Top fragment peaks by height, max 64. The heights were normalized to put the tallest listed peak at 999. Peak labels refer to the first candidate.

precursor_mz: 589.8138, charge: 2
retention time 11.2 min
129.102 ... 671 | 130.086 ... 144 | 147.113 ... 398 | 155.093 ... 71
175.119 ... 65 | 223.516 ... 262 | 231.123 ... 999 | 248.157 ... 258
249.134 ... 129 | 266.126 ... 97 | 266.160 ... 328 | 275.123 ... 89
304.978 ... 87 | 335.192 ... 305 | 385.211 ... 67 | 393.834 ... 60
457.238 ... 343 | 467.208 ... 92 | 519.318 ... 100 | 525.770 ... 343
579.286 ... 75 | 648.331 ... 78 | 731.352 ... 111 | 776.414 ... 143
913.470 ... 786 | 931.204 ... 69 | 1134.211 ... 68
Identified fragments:
y1 +K	147.11
y2 +T	248.16
y3 +S	335.19
y5 +AL	519.32
y7 +QE	776.41
y8 +H	913.47
y8^2	457.24
y9^2 +H	525.77
b2 +KH	266.16
b6	731.35
y1-H2O	129.10
y1-NH3	130.09
b2-NH3	249.13
b3-H2O	385.21
HQ internal	266.13
HH internal	275.12
Putative peptide: KHHQEALSTK - 99%
Modified residues: none
Molecular formula: C50H83N17O16
Backbone bonds with an ion: 8 of 9
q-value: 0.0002
Order not shown by the fragments: Q4-E5

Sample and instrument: The specimen is from Mus musculus. The sample: material: male germ cells; time: round spermatids; fraction: fraction 1. Proteolysis: trypsin. Instrument and fragmentation method: Q Exactive HF, HCD.